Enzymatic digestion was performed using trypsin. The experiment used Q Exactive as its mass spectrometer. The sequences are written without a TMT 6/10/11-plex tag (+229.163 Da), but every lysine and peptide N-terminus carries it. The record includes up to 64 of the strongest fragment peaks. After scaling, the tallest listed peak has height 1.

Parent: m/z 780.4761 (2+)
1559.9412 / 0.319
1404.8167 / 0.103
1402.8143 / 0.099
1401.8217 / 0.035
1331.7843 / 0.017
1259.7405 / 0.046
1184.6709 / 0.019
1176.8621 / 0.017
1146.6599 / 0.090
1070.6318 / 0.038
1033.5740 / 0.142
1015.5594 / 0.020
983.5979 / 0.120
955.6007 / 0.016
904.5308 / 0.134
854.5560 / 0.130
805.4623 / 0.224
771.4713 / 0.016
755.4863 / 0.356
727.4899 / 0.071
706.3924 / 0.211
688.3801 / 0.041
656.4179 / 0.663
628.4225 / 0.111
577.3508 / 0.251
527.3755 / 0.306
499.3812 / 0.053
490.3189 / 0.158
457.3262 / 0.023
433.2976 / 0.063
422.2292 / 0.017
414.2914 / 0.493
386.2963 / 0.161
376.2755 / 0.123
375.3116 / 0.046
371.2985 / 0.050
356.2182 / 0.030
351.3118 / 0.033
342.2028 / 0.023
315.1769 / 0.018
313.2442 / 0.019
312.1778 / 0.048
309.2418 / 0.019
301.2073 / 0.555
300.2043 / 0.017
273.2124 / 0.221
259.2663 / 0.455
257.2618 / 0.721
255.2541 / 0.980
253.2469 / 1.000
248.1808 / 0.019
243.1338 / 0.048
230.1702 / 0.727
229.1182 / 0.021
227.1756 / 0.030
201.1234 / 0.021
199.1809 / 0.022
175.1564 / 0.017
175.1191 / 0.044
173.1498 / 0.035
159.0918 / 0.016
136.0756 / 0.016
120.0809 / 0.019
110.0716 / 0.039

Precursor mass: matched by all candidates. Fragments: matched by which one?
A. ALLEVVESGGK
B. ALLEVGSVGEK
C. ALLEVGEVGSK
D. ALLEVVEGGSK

A (ALLEVVESGGK). b and y ions with a match: 19 for A, 12 for B, 12 for C and 16 for D.

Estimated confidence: 99%
Identified fragments: 376.28: y1 | 433.30: y2 | 490.32: y3 | 577.35: y4 | 706.39: y5 | 805.46: y6 | 904.53: y7 | 1033.57: y8 | 1146.66: y9 | 1259.74: y10 | 301.21: b1 | 414.29: b2 | 527.38: b3 | 656.42: b4 | 755.49: b5 | 854.56: b6 | 983.60: b7 | 1070.63: b8 | 1184.67: b10 | 688.38: y5-H2O | 1015.56: y8-H2O | 273.21: a1 | 386.30: a2 | 499.38: a3 | 628.42: a4 | 727.49: a5 | 955.60: a7 | 771.47: p-H2O++ | 1559.94: p | 199.18: LL-CO internal | 201.12: EV-CO internal | 227.18: LL internal | 229.12: EV internal | 243.13: LE internal | 342.20: LEV internal | 356.22: LLE internal | 230.17: cleaved tag